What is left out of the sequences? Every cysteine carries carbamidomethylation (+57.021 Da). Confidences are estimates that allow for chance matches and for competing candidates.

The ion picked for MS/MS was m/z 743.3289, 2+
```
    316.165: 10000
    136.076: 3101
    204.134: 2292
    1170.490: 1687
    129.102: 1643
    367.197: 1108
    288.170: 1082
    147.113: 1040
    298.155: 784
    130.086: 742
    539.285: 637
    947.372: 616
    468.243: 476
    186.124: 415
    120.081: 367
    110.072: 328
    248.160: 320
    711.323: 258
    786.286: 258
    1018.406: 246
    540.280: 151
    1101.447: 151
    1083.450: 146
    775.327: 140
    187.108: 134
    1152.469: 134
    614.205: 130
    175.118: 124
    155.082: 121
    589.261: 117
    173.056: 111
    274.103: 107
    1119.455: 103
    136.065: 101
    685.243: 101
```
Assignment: FS[Dehydrated]VSGEGEGDATYGK (very likely)
Modified residues: dehydration on S2; Chemical formula: C64H92N16O25; Calculated monoisotopic mass: 1484.6420 Da; Precursor mass error: +0.9 ppm; Intensity explained: 94%; Protein match: Green fluorescent protein (GFP, P42212); Protein positions: 27-41; Organism: Aequorea victoria; Measured neutral mass: 1484.643 Da
Interpreted peaks:
```
    316.165: 10000 "b3"
    136.076: 3101 "imm Y"
    204.134: 2292 "y2"
    1170.490: 1687 "y12"
    129.102: 1643 "y1-H2O"
    367.197: 1108 "y3"
    288.170: 1082 "a3"
    147.113: 1040 "y1"
    298.155: 784 "b3-H2O"
    130.086: 742 "y1-NH3"
    539.285: 637 "y5"
    947.372: 616 "b10"
    468.243: 476 "y4"
    186.124: 415 "y2-H2O"
    120.081: 367 "imm F"
    110.072: 328 "?"
    248.160: 320 "?"
    711.323: 258 "y7"
    786.286: 258 "?"
    1018.406: 246 "b11"
    540.280: 151 "?"
    1101.447: 151 "b12-H2O"
    1083.450: 146 "y11"
    775.327: 140 "b8"
    187.108: 134 "y2-NH3"
    1152.469: 134 "y12-H2O"
    614.205: 130 "?"
    175.118: 124 "?"
    155.082: 121 "?"
    589.261: 117 "b6"
    173.056: 111 "GD internal"
    274.103: 107 "SGE internal"
    1119.455: 103 "b12"
    136.065: 101 "?"
    685.243: 101 "?"
```

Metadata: Source organism: Homo sapiens. Conditions of this sample: strain: HEK293T; material: cell lysate; genotype: transient expression of GFP; treatment: GFP bait (control); medium: DMEM with 10% fetal bovine serum; extract: GFP-Trap pulldown. The peptides come from proteins digested with trypsin. For these measurements the instrument was Orbitrap Fusion Lumos and fragmentation was done by HCD.